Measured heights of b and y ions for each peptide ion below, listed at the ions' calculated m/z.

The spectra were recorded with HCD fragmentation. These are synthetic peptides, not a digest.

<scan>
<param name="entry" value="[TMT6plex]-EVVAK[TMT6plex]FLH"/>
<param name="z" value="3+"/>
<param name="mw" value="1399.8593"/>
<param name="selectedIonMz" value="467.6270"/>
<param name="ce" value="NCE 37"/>
<mass_to_charge>156.077 269.161 359.213 416.229 458.281 493.326 557.350 566.860 623.402 628.387 773.487 844.524</mass_to_charge>
<int>8900 700 1200 100 1899 9999 1500 7001 1899 800 100 100</int>
<label>"y1" "y2" "b1" "y3" "b2" "b5^2" "b3" "b6^2" "b7^2" "b4" "y4" "y5"</label>
</scan>

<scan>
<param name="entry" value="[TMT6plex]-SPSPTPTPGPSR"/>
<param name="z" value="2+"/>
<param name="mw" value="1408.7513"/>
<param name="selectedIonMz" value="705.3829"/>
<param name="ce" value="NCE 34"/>
<mass_to_charge>175.119 317.202 356.193 359.204 414.255 416.225 455.243 501.287 513.278 547.285 614.326 699.387 711.378 812.426 897.488 909.479 996.511 1051.562 1093.564 1235.647</mass_to_charge>
<int>1000 9999 500 200 100 200 400 1700 1400 400 100 1899 1500 200 1800 1300 400 300 5497 400</int>
<label>"y1" "b1" "y7^2" "y3" "b2" "y4" "y9^2" "b3" "y5" "y11^2" "y6" "b5" "y7" "y8" "b7" "y9" "y10" "b9" "y11" "b11"</label>
</scan>

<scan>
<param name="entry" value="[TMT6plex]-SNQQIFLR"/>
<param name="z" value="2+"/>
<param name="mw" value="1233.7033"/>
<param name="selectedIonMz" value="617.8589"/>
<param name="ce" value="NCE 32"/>
<mass_to_charge>175.119 559.304 687.362 800.446 804.473 918.516 947.515 1060.599</mass_to_charge>
<int>9999 1999 7001 6000 1000 1999 7001 6000</int>
<label>"y1" "b3" "b4" "b5" "y6" "y7" "b6" "b7"</label>
</scan>

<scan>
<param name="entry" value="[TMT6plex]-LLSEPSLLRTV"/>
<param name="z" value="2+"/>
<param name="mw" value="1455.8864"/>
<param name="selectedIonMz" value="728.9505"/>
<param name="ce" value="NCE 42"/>
<mass_to_charge>219.134 343.254 375.235 456.338 488.319 543.370 601.403 619.887 670.411 672.413 688.435 769.466 785.488 856.498 914.531 969.582 1001.563 1082.666 1114.647</mass_to_charge>
<int>1200 9799 900 4599 700 3601 600 1200 1000 9198 300 700 9999 5698 900 2099 3000 800 3100</int>
<label>"y2" "b1" "y3" "b2" "y4" "b3" "y5" "b9^2" "b10^2" "b4" "y6" "b5" "y7" "b6" "y8" "b7" "y9" "b8" "y10"</label>
</scan>

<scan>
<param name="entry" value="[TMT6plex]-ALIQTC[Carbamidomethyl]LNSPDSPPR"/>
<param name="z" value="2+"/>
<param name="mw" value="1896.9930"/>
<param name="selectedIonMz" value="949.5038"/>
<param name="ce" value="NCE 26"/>
<mass_to_charge>175.119 272.172 301.207 369.224 414.291 456.257 527.375 655.434 668.336 755.368 869.411 982.495 1142.526 1143.639 1230.671 1243.574 1371.632 1442.751 1484.716 1723.889</mass_to_charge>
<int>900 200 1600 1600 2400 9999 2500 1600 800 600 600 300 600 600 800 1300 1500 3798 900 200</int>
<label>"y1" "y2" "b1" "y3" "b2" "y4" "b3" "b4" "y6" "y7" "y8" "y9" "y10" "b8" "b9" "y11" "y12" "b11" "y13" "b14"</label>
</scan>